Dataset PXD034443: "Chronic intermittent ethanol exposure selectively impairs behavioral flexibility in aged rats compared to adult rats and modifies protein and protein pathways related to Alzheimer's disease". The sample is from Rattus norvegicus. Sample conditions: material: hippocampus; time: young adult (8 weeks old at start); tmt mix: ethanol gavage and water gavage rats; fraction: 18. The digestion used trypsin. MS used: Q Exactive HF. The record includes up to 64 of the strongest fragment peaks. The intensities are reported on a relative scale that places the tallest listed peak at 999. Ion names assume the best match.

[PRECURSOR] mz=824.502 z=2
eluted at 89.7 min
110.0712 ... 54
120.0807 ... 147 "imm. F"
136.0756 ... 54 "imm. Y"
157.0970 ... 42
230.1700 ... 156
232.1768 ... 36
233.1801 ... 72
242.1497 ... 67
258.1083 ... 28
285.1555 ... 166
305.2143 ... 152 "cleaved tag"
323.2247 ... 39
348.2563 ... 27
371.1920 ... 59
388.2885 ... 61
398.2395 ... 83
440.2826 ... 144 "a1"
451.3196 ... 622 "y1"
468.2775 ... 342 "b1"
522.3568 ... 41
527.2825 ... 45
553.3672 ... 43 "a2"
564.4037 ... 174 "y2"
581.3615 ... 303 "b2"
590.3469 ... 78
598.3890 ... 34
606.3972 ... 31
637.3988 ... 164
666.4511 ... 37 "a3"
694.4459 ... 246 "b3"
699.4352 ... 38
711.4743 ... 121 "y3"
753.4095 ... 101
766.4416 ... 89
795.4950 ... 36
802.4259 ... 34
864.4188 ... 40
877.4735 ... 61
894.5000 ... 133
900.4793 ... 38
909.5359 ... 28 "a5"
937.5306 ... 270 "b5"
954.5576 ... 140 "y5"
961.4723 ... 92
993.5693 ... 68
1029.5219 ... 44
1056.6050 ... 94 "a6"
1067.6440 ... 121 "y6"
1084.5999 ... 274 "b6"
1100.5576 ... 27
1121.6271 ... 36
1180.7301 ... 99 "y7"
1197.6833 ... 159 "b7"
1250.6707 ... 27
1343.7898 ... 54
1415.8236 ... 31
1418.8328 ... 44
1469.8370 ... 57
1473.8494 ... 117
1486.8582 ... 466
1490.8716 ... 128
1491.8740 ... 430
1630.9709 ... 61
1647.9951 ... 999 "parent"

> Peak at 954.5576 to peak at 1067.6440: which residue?
It works out to 113.0864, which fits leucine or isoleucine (L/I) (residue mass 113.0841).

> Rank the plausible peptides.
(+304.21)-YLLENFIK(+304.21), 98%